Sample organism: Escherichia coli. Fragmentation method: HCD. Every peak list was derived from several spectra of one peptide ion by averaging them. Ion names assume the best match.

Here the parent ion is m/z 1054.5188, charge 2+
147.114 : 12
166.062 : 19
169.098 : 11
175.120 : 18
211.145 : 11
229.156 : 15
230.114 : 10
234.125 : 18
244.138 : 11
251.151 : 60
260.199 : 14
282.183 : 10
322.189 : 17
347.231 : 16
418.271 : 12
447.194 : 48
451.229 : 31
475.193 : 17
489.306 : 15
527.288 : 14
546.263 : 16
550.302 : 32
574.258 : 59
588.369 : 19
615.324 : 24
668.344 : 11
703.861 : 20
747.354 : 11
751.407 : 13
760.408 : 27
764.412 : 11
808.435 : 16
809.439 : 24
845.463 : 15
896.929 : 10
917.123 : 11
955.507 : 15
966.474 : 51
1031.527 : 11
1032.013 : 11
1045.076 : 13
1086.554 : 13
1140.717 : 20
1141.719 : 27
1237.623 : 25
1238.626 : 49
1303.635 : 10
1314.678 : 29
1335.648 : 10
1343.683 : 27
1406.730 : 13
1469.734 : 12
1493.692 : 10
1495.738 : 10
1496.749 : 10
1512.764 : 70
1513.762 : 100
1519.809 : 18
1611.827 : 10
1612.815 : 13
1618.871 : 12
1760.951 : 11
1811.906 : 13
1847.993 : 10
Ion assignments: 175.12: y1 | 751.41: y6 | 808.44: y7 | 955.51: y8 | 1086.55: y9 | 1512.76: y13 | 1611.83: y14 | 1811.91: y16 | 1495.74: y13-NH3 | 966.47: y17-NH3^2+ | 1496.75: y13-NH3 M+1 | 1513.76: y13 M+1 | 1612.82: y14 M+1
Match: [Methylthio]-IHAEVPLSEMFGYATQLR
ID confidence: 99%
Calculated mass: 2107.0231 Da
Cleavages seen: 8 of 17
From protein: Elongation factor G (fusA, P0A6M8)
Protein positions: 654-671
Taxon: Escherichia coli
Residues the ladder does not order: I1-H2, A3-E4, P6-E9, Y13-L17